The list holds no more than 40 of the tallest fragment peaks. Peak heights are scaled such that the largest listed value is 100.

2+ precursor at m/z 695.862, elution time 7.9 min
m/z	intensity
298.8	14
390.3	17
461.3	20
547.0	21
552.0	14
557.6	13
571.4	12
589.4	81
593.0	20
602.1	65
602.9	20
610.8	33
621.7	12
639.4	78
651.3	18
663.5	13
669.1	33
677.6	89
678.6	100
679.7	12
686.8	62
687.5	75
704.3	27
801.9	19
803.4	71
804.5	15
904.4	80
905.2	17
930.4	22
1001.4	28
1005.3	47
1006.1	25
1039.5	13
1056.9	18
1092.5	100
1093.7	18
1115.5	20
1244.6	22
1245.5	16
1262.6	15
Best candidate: LGQSTTVDKANEK - 99%
Modified residues: none; Chemical formula: C57H99N17O23; Calculated monoisotopic mass: 1389.7100 Da; Cleavages seen: 12 of 12; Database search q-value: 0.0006; Protein's organism: Desulfovibrio falkowii; Observed mass: 1389.709 Da; Order not fixed by the main ion series: none
Peak identities: 390.3 = y3; 461.3 = y4; 547.0 = y10^2; 589.4 = y5; 610.8 = y11^2; 639.4 = y12^2; 686.8 = parent-H2O^2; 704.3 = y6; 803.4 = y7; 804.5 = y7 M+1; 904.4 = y8; 905.2 = y8 M+1; 930.4 = b9; 1001.4 = b10; 1005.3 = y9; 1006.1 = y9 M+1; 1092.5 = y10; 1093.7 = y10 M+1; 1115.5 = b11; 1244.6 = b12; 1245.5 = b12 M+1

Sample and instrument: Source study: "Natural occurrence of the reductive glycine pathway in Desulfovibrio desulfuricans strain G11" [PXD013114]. The sample was obtained from Desulfovibrio falkowii. Experimental condition: strain: G11 (DSM 7057); material: cells; medium: heterotrophic (acetate/H2/CO2/sulphate); time: late exponential phase. Proteolytic enzyme: trypsin. The fragmentation method was CID, and the measurements were made on LTQ Orbitrap. Fragment masses are of low resolution, good to about 0.5 m/z.